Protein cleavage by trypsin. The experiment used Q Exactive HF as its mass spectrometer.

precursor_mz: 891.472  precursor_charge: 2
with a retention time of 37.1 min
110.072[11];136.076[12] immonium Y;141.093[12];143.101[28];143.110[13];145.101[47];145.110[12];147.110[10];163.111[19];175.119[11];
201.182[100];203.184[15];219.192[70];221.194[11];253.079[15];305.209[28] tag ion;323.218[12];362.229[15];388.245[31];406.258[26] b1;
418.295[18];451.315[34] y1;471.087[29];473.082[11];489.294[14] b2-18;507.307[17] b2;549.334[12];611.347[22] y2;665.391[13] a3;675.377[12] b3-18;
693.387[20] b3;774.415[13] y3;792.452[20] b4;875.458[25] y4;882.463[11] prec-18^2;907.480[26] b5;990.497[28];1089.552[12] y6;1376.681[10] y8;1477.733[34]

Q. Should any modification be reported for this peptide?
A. Yes, namely an iTRAQ 8-plex tag on the N-terminus, carbamidomethylation on C8 and an iTRAQ 8-plex tag on K9.

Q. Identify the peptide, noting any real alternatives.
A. [iTRAQ8plex]-TTWVDTYC[Carbamidomethyl]K[iTRAQ8plex]
Estimated confidence: almost certain
Also possible: nothing close

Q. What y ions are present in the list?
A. y1, y2, y3, y4, y6 and y8.

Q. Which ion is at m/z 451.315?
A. Ion: y1. m/z: 451.315. Corresponds to the last residue (K), charge 1+.